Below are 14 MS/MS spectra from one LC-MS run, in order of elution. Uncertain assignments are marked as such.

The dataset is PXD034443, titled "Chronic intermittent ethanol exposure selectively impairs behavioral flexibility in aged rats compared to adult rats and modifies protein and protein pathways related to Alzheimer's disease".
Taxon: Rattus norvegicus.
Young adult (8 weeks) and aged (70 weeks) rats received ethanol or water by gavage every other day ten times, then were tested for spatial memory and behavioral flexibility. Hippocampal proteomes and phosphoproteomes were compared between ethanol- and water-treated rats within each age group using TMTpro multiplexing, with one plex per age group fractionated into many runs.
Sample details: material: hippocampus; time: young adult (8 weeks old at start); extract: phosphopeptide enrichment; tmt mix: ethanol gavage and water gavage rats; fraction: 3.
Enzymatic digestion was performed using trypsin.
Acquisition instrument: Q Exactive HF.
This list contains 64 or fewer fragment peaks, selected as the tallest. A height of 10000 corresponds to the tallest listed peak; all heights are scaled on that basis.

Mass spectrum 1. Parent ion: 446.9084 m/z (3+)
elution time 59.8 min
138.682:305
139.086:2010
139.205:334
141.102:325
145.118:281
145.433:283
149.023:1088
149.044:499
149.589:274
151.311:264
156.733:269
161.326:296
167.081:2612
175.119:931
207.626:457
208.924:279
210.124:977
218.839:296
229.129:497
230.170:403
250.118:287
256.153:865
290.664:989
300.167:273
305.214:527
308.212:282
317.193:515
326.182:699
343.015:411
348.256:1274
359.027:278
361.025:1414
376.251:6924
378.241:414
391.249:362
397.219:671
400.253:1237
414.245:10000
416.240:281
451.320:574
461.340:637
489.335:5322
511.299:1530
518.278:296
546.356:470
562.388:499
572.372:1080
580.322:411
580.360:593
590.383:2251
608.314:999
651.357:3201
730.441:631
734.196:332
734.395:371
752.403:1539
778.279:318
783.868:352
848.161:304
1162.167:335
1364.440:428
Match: (tmtpro)-ALTAS(ph)PPAAR (prob. 0.99)
Assignments: 414.245 -> y4, 376.251 -> b1, 489.335 -> b2, 651.357 -> y7-98, 590.383 -> b3, 752.403 -> y8-98, 511.299 -> y5, 348.256 -> a1, 572.372 -> b3-18, 290.664 -> y6-98^2, 175.119 -> y1, 256.153 -> y5^2, 326.182 -> y7-98^2, 397.219 -> y4-17, 461.340 -> a2, 730.441 -> b5-98, 305.214 -> cleaved tag, 317.193 -> y3, 562.388 -> a3, 229.129 -> y2-17, 207.626 -> y4^2, 580.322 -> y6-98, 300.167 -> y3-17

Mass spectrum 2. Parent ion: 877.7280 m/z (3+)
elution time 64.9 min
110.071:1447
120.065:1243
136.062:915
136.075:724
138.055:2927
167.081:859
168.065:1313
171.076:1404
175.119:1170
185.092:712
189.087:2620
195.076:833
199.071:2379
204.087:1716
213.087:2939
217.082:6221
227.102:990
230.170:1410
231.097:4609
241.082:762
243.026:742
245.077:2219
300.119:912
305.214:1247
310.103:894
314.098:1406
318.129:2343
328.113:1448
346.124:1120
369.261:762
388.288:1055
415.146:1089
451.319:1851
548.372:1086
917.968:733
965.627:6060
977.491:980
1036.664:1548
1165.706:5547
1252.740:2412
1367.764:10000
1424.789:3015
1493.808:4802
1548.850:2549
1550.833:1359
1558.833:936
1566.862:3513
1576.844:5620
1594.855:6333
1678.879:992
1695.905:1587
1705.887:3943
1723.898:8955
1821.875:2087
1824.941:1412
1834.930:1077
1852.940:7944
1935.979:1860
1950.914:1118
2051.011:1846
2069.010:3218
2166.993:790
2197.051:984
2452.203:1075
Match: (tmtpro)-K(tmtpro)LDAESDGS(ph)TEETDESET (prob. 0.85); or (tmtpro)-K(tmtpro)LDAESDGST(ph)EETDESET (prob. 0.10)
Assignments for the first candidate: 1367.764 -> b7, 1723.898 -> b11-98, 1852.940 -> b12-98, 1594.855 -> b10-98, 217.082 -> internal ES, 965.627 -> b3, 1165.706 -> b5, 1493.808 -> b9-98, 231.097 -> y2-18, 2069.010 -> b14-98, 1424.789 -> b8, 189.087 -> internal ES-28, 1252.740 -> b6, 199.071 -> internal ES-18, 318.129 -> y3-18, 245.077 -> internal DE, 1821.875 -> b11, 1036.664 -> b4, 328.113 -> internal ETD-18, 305.214 -> cleaved tag, 120.065 -> y1, 346.124 -> internal ETD, 1950.914 -> b12, 977.491 -> b13-98^2, 2166.993 -> b14, 369.261 -> b1^2

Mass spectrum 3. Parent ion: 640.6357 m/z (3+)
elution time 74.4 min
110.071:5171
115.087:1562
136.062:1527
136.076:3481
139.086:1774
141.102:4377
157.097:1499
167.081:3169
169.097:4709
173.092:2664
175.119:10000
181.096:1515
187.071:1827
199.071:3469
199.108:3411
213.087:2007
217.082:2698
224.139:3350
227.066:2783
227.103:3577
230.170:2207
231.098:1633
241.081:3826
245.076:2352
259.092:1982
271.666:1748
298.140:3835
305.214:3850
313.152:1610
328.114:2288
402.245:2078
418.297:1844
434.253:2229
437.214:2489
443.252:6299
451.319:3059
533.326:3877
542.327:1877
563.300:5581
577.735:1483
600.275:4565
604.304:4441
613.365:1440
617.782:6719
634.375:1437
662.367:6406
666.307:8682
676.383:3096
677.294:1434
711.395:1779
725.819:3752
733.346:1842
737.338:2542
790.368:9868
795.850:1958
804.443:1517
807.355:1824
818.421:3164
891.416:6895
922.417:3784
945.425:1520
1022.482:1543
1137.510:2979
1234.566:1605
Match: (tmtpro)-IDES(ph)SLTGESDQVR (prob. 0.65); or (tmtpro)-IDESS(ph)LTGESDQVR (prob. 0.35)
Assignments for the first candidate: 175.119 -> y1, 790.368 -> y7, 891.416 -> y8, 662.367 -> b3, 604.304 -> y5, 533.326 -> b2, 305.214 -> cleaved tag, 818.421 -> b5-98, 402.245 -> y3, 418.297 -> b1, 733.346 -> y6, 634.375 -> a3

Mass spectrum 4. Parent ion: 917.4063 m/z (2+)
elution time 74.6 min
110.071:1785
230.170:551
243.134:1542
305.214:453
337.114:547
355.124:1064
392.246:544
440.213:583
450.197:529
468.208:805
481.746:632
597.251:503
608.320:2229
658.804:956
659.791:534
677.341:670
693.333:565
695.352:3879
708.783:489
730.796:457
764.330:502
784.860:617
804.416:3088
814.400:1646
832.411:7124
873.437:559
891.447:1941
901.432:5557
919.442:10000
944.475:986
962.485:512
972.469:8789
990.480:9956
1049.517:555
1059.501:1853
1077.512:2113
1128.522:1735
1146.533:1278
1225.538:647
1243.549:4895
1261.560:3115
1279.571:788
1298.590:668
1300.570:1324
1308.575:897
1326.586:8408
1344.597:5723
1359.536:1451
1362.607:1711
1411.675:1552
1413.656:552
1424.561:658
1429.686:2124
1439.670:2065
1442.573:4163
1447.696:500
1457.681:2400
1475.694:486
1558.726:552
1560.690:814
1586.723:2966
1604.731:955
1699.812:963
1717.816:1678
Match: (tmtpro)-SSESHSASS(ph)DTIEL (prob. 0.70); or (tmtpro)-SSESHSASSDT(ph)IEL (prob. 0.25)
Assignments for the first candidate: 919.442 -> b6, 990.480 -> b7, 972.469 -> b7-18, 832.411 -> b5, 1344.597 -> y13-98, 901.432 -> b6-18, 1442.573 -> y13, 695.352 -> b4, 1261.560 -> b10-98, 804.416 -> a5, 608.320 -> b3, 1077.512 -> b8, 891.447 -> a6, 1059.501 -> b8-18, 110.071 -> immonium H, 1128.522 -> y11-98, 1362.607 -> b11-98, 814.400 -> b5-18, 243.134 -> y2-18, 1359.536 -> b10, 1146.533 -> b9-98, 1604.731 -> b13-98, 677.341 -> b4-18, 1424.561 -> y13-18, 1049.517 -> a8, 392.246 -> b1, 962.485 -> a7, 1475.694 -> b12-98, 730.796 -> b11^2, 305.214 -> cleaved tag

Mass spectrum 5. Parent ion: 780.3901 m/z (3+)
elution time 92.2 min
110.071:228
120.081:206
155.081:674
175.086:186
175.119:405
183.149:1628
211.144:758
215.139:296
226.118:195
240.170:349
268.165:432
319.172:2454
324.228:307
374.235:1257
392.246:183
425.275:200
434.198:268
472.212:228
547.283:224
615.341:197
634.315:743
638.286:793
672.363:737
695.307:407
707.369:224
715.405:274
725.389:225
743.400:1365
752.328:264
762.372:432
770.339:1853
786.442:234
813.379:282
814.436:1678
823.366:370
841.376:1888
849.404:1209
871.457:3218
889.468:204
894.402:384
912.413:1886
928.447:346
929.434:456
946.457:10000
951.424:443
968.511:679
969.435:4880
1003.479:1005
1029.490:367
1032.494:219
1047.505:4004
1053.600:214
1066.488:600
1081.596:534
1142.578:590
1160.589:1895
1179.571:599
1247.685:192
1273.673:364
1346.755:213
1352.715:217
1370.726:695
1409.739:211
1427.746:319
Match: (tmtpro)-S(ph)PSGGAAGPLLTPSQSLDGSR (prob. 0.98)
Assignments: 946.457 -> y9, 969.435 -> b8, 1047.505 -> y10, 871.457 -> b8-98, 319.172 -> y3, 1160.589 -> y11, 841.376 -> b6, 912.413 -> b7, 770.339 -> b5, 814.436 -> b7-98, 183.149 -> internal PL-28, 743.400 -> b6-98, 849.404 -> y8, 638.286 -> b3-18, 211.144 -> internal PL, 634.315 -> y6, 672.363 -> b5-98, 1370.726 -> y13, 968.511 -> b9-98, 155.081 -> internal GP, 1066.488 -> b9, 1179.571 -> b10, 1142.578 -> y11-18, 1081.596 -> b10-98, 929.434 -> y9-17, 951.424 -> b8-18, 268.165 -> internal GPL, 762.372 -> y7, 695.307 -> b4-18, 175.119 -> y1, 894.402 -> b7-18, 823.366 -> b6-18, 1029.490 -> y10-18, 1273.673 -> y12, 928.447 -> y9-18, 1427.746 -> y14, 324.228 -> internal PLL, 215.139 -> internal LT, 813.379 -> a6, 434.198 -> y4, 752.328 -> b5-18, 472.212 -> b1, 547.283 -> y5, 1352.715 -> y13-18, 1409.739 -> y14-18, 425.275 -> internal PLLT, 615.341 -> b4-98, 226.118 -> internal AGP

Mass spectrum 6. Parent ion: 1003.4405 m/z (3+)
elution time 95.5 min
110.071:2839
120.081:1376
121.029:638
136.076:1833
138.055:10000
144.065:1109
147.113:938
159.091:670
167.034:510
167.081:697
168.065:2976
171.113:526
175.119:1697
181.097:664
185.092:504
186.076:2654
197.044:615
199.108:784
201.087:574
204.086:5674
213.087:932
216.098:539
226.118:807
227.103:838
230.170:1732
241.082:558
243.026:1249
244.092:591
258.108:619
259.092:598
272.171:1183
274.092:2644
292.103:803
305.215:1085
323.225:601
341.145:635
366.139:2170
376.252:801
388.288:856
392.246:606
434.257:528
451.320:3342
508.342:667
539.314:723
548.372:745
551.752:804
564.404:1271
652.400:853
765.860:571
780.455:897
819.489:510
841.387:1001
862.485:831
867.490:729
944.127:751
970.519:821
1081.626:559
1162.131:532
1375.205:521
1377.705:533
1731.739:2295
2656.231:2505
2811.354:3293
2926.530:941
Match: (tmtpro)-AYLQSITPQGYS(ph)DS(ph)EERESMPR (prob. 0.30); or (tmtpro)-AYLQSITPQGYS(ph)DSEERES(ph)MPR (prob. 0.30); or (tmtpro)-AYLQSITPQGY(ph)SDS(ph)EERESMPR (prob. 0.10); or (tmtpro)-AYLQSITPQGY(ph)SDSEERES(ph)MPR (prob. 0.10); or something unlisted (prob. 0.20)
Assignments for the first candidate: 136.076 -> immonium Y, 175.119 -> y1, 272.171 -> y2, 305.215 -> cleaved tag, 780.455 -> b4, 652.400 -> b3, 551.752 -> y9-98^2, 376.252 -> b1, 867.490 -> b5, 539.314 -> b2, 1081.626 -> b7

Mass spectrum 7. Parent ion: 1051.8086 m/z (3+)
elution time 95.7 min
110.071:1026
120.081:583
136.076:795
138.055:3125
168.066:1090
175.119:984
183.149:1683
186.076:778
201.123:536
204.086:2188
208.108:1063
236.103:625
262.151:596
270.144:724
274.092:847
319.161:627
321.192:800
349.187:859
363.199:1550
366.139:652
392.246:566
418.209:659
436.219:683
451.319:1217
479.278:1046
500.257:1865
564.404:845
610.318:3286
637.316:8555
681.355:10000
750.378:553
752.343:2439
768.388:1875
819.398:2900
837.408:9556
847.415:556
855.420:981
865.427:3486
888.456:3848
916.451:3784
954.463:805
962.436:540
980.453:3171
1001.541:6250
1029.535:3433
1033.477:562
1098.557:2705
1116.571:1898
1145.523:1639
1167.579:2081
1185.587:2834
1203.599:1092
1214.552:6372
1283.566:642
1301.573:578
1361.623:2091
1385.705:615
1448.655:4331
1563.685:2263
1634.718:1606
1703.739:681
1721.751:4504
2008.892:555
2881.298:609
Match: (tmtpro)-SSMASS(ph)PISSISADSFYADIDHHTSR (prob. 0.95)
Assignments: 681.355 -> b4, 837.408 -> b6-98, 637.316 -> y5, 1214.552 -> y10, 1721.751 -> y15, 1448.655 -> y12, 865.427 -> y7, 610.318 -> b3, 980.453 -> y8, 752.343 -> y6, 1563.685 -> y13, 1361.623 -> y11, 768.388 -> b5, 500.257 -> y4, 1145.523 -> b8, 1634.718 -> y14, 363.199 -> y3, 479.278 -> b2, 110.071 -> immonium H, 175.119 -> y1, 136.076 -> immonium Y, 1703.739 -> y15-18, 319.161 -> y5^2, 262.151 -> y2, 120.081 -> immonium F, 1301.573 -> b10-18, 392.246 -> b1, 1033.477 -> y9-18, 847.415 -> y7-18, 2008.892 -> y18, 750.378 -> b5-18, 962.436 -> y8-18, 201.123 -> internal IS

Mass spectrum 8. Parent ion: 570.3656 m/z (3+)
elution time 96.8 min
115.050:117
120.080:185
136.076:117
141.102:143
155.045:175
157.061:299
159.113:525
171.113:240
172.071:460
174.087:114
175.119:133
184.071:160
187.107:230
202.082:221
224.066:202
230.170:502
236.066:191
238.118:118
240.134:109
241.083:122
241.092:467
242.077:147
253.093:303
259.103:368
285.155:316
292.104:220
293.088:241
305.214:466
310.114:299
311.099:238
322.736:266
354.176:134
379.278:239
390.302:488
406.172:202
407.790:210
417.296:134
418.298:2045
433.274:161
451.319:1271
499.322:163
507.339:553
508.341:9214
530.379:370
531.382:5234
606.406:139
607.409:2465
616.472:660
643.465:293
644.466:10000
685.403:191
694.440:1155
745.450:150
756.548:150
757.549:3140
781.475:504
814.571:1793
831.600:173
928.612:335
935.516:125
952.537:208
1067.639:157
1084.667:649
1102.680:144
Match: (tmtpro)-ILIIGNSSVGK(tmtpro) (prob. 0.40); or (tmtpro)-LLIIGNSSVGK(tmtpro) (prob. 0.40); or (tmtpro)-LLLIGNSSVGK(tmtpro) (prob. 0.20)
Assignments for the first candidate: 644.466 -> b3, 508.341 -> y2, 531.382 -> b2, 757.549 -> b4, 607.409 -> y3, 418.298 -> b1, 814.571 -> b5, 451.319 -> y1, 694.440 -> y4, 616.472 -> a3, 1084.667 -> b8-18, 159.113 -> internal SV-28, 781.475 -> y5, 390.302 -> a1, 241.092 -> internal GNS-18, 305.214 -> cleaved tag, 172.071 -> internal GN, 259.103 -> internal GNS, 928.612 -> b6, 285.155 -> internal IGN, 171.113 -> internal IG, 187.107 -> internal SV, 202.082 -> internal NS, 952.537 -> y7, 184.071 -> internal NS-18, 1102.680 -> b8, 935.516 -> y7-17, 174.087 -> internal NS-28

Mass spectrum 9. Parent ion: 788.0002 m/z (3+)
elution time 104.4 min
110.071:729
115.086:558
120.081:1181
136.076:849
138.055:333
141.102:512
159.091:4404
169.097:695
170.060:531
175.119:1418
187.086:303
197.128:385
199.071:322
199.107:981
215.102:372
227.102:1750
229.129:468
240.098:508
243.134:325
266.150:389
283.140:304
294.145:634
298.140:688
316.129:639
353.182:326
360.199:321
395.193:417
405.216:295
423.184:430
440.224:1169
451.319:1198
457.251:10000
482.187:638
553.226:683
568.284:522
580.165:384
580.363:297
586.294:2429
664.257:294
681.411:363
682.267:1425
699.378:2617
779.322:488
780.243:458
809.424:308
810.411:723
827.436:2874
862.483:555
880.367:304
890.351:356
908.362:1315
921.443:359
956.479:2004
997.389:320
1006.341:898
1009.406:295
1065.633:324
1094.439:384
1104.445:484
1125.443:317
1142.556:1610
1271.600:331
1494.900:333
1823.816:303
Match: (ac)-ATPEPAES(ph)DAEWEQLEPGQR (prob. 0.70); or (ac)-AT(ph)PEPAESDAEWEQLEPGQR (prob. 0.30)
Assignments for the first candidate: 457.251 -> y4, 159.091 -> immonium W, 827.436 -> y7, 699.378 -> y6, 586.294 -> y5, 956.479 -> y8, 227.102 -> internal PE, 1142.556 -> y9, 175.119 -> y1, 440.224 -> y4-17, 199.107 -> internal TP, 810.411 -> y7-17, 169.097 -> internal PA, 298.140 -> internal EPA, 316.129 -> internal EW, 294.145 -> b3-18, 568.284 -> y5-18, 141.102 -> internal PA-28, 229.129 -> y4^2, 423.184 -> b4-18, 395.193 -> internal PEPA, 580.165 -> internal PAES(ph)D, 215.102 -> b2, 1271.600 -> y10, 243.134 -> internal LE, 360.199 -> y3, 809.424 -> y7-18, 283.140 -> internal PGQ, 1823.816 -> y16-98, 405.216 -> y7-18^2

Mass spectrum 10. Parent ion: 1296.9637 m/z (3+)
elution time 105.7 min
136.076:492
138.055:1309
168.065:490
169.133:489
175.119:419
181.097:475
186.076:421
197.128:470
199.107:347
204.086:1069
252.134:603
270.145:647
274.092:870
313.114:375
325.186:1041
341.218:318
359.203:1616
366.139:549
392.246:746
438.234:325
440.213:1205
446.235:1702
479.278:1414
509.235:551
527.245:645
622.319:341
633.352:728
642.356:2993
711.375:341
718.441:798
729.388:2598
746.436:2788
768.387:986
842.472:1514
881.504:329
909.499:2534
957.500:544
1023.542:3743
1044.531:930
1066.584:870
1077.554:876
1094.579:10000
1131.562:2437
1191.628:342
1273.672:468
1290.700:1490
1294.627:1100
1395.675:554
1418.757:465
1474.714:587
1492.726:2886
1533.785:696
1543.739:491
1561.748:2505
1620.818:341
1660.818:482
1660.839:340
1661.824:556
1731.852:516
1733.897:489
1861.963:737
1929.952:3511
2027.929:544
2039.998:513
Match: (tmtpro)-SSPGLYNAPVQDSLQPTAVS(ph)PTYSSDISPVSPSR (prob. 0.99)
Assignments: 1094.579 -> b8, 1023.542 -> b7, 1929.952 -> y19-98, 642.356 -> y6, 1492.726 -> y14, 746.436 -> b5, 729.388 -> y7, 909.499 -> b6, 1561.748 -> y15-98, 1131.562 -> y11, 446.235 -> y4, 359.203 -> y3, 842.472 -> y8, 1290.700 -> b10, 479.278 -> b2, 440.213 -> internal PVQD, 1294.627 -> y12, 325.186 -> internal PVQ, 1044.531 -> y10, 1077.554 -> b8-17, 1066.584 -> a8, 718.441 -> a5, 392.246 -> b1, 1861.963 -> b15, 633.352 -> b4, 1533.785 -> b12, 270.145 -> internal PTA, 527.245 -> internal PVQDS, 252.134 -> internal PTA-18, 1474.714 -> y14-18, 1661.824 -> y16-98 13C, 1395.675 -> y13, 957.500 -> y9, 2027.929 -> y19, 1731.852 -> y17-98, 136.076 -> immonium Y, 169.133 -> internal PV-28, 1733.897 -> b14, 1660.818 -> y16-98, 181.097 -> internal PT-18, 197.128 -> internal PV, 1273.672 -> b10-17, 1418.757 -> b11, 175.119 -> y1, 199.107 -> internal PT, 1191.628 -> b9, 1620.818 -> b13, 711.375 -> y7-18, 881.504 -> a6

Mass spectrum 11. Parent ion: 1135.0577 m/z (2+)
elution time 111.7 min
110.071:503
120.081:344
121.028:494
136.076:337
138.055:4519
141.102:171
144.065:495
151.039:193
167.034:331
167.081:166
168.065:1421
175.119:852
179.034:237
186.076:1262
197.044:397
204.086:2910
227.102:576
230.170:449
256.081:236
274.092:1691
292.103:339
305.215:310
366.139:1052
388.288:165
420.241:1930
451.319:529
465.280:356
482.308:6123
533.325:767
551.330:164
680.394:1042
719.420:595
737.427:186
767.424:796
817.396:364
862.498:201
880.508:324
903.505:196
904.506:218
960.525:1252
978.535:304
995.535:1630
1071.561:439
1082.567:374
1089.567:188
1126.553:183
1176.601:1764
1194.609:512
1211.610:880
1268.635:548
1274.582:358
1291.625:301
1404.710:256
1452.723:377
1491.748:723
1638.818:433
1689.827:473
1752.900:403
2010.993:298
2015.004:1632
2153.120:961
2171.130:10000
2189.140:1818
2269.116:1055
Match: (tmtpro)-DLFSLDSEGPSPAS(ph)PPLR (prob. 0.99)
Assignments: 482.308 -> y4, 420.241 -> b1, 1176.601 -> y12-98, 995.535 -> b6, 960.525 -> y10-98, 2269.116 -> precursor, 680.394 -> b3, 1211.610 -> b8, 175.119 -> y1, 767.424 -> b4, 533.325 -> b2, 1491.748 -> y15-98, 719.420 -> y7-98, 1268.635 -> b9, 1689.827 -> b14-98, 1638.818 -> y16-98, 1452.723 -> b11, 1082.567 -> b7, 817.396 -> y7, 1274.582 -> y12, 465.280 -> y4-17, 120.081 -> immonium F, 880.508 -> b5, 305.215 -> cleaved tag, 1291.625 -> y13-98, 1404.710 -> y14-98, 904.506 -> y9-98 13C, 862.498 -> b5-18, 903.505 -> y9-98, 1089.567 -> y11-98, 1126.553 -> precursor-17^2, 551.330 -> y5-98

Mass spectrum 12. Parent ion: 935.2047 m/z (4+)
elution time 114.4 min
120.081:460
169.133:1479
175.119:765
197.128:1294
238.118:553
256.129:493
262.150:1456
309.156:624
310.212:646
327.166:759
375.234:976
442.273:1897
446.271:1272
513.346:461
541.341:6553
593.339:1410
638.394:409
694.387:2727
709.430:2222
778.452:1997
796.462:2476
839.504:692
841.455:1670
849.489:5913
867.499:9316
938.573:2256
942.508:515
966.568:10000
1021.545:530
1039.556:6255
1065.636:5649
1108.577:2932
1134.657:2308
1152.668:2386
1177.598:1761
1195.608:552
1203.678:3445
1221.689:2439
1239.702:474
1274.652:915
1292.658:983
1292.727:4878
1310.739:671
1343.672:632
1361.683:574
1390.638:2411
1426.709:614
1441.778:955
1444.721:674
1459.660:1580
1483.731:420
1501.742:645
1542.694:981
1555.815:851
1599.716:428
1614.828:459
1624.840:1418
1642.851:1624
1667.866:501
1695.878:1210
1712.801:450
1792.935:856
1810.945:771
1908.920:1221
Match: (tmtpro)-HVPASAVVSSAMNSAPVLGTS(ph)PSS(ph)PTFTFALSR (prob. 0.95)
Assignments: 966.568 -> b7, 867.499 -> b6, 541.341 -> b2, 1039.556 -> y9, 849.489 -> b6-18, 1065.636 -> b8, 1292.727 -> b11-18, 1108.577 -> y10-98, 694.387 -> y6, 796.462 -> b5, 1221.689 -> b10-18, 1390.638 -> y12, 1152.668 -> b9, 1134.657 -> b9-18, 938.573 -> a7, 709.430 -> b4, 778.452 -> b5-18, 442.273 -> b1, 841.455 -> y7, 1642.851 -> b14, 1459.660 -> y13-98, 169.133 -> internal VP-28, 262.150 -> y2, 1624.840 -> b14-18, 593.339 -> y5, 197.128 -> internal VP, 446.271 -> y4, 1695.878 -> b15-18, 1292.658 -> y12-98, 375.234 -> y3, 1441.778 -> b12, 1792.935 -> b16-18, 1555.815 -> b13, 1810.945 -> b16, 175.119 -> y1, 327.166 -> internal PASA, 839.504 -> a6, 1310.739 -> b11, 310.212 -> internal PVL, 238.118 -> internal PAS-18, 1195.608 -> y11-98, 1021.545 -> y9-18, 942.508 -> y8, 256.129 -> internal PAS, 1239.702 -> b10, 513.346 -> a2, 120.081 -> immonium F, 638.394 -> b3

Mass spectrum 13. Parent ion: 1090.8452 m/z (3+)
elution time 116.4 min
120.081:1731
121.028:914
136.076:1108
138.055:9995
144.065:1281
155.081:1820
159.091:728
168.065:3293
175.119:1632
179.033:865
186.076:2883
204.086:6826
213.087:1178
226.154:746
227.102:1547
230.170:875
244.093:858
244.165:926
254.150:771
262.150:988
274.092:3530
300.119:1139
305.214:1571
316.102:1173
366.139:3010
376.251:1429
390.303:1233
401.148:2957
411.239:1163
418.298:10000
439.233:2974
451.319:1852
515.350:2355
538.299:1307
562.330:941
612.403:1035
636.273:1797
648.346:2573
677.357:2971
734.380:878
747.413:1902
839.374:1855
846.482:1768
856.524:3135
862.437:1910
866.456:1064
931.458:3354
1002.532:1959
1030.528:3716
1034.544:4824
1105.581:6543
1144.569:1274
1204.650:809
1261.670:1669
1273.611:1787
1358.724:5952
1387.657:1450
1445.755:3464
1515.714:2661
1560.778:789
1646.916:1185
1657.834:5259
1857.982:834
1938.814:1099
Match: (tmtpro)-AWDGQS(ph)VNENQPDSPGVAGMVVSWLSR (prob. 0.99)
Assignments: 1105.581 -> y10, 1358.724 -> y13, 1657.834 -> y16, 1034.544 -> y9, 1030.528 -> b7-98, 1445.755 -> y14, 931.458 -> b6-98, 677.357 -> b3, 1515.714 -> b11-98, 648.346 -> y5, 862.437 -> b5, 747.413 -> y6, 155.081 -> internal PG, 1273.611 -> b9-98, 846.482 -> y7, 1261.670 -> y12, 175.119 -> y1, 305.214 -> cleaved tag, 1387.657 -> b10-98, 376.251 -> b1, 1144.569 -> b8-98, 213.087 -> internal PD, 300.119 -> internal PDS, 262.150 -> y2, 562.330 -> b2, 734.380 -> b4, 244.093 -> internal NE, 1204.650 -> y11, 1560.778 -> y15, 254.150 -> internal PGV, 159.091 -> immonium W

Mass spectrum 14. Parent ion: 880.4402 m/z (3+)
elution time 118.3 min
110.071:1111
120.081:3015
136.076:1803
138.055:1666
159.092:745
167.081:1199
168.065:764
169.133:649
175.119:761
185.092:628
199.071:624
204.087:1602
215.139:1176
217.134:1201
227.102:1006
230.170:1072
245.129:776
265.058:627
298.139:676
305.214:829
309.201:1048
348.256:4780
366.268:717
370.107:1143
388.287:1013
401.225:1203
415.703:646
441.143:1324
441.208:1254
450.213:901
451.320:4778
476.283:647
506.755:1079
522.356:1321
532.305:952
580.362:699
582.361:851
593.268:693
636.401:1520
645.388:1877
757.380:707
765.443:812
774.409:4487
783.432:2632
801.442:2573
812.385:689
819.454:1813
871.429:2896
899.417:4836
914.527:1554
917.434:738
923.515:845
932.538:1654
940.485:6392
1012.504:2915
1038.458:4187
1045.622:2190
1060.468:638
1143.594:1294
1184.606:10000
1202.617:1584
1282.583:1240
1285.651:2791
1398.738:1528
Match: (tmtpro)-SAS(ph)LSSLLITPFPS(ph)PNSSLTR (prob. 0.80); or (tmtpro)-S(ph)ASLSSLLITPFPS(ph)PNSSLTR (prob. 0.15)
Assignments for the first candidate: 1184.606 -> y11-98, 940.485 -> y9-98, 899.417 -> b6-18, 774.409 -> y7, 1038.458 -> y9, 120.081 -> immonium F, 1012.504 -> b7-18, 1285.651 -> y12-98, 1045.622 -> b8-98, 645.388 -> b4-98, 819.454 -> b6-98, 932.538 -> b7-98, 1398.738 -> y13-98, 1143.594 -> b8, 1282.583 -> y11, 217.134 -> internal PF-28, 215.139 -> internal IT, 532.305 -> b3-98, 305.214 -> cleaved tag, 245.129 -> internal PF, 175.119 -> y1, 917.434 -> b6, 757.380 -> y7-17, 593.268 -> y10^2, 812.385 -> b5-18, 476.283 -> y4, 265.058 -> internal PS(ph)